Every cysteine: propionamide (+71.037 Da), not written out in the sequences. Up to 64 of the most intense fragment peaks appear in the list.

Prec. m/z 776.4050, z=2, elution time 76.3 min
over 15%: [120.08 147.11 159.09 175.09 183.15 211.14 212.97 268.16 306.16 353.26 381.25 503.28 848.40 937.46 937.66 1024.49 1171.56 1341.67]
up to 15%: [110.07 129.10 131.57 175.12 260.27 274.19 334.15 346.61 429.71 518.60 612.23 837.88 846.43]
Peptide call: PIGIFSGYVDNLEK
Confidence in the match: high, 99%
Modifications: none | Chemical formula: C72H110N16O22 | Monoisotopic mass: 1550.7981 Da | Explained intensity: 65% | Backbone bonds with an ion: 7 of 13 | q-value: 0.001 | Observed mass: 1550.795 Da | Order not fixed by the main ion series: P1-I2, G7-D10, N11-E13
Assigned peaks:
* 120.08 = F immonium
* 129.10 = y1-H2O
* 147.11 = y1
* 183.15 = a2
* 211.14 = b2
* 268.16 = b3
* 353.26 = a4
* 381.25 = b4
* 503.28 = y4
* 937.46 = y8
* 1024.49 = y9
* 1171.56 = y10
* 1341.67 = y12

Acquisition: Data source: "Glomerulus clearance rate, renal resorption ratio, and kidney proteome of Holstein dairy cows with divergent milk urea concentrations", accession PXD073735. The sample under study is from Bos taurus. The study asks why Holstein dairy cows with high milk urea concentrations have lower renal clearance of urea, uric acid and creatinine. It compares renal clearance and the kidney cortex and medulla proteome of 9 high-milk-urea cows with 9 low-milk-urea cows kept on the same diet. The sample: strain: German Holstein; material: kidney cortex and medulla; medium: total mixed ration, 15% crude protein. Enzyme: trypsin. What were the spectra measured on? Q Exactive HF.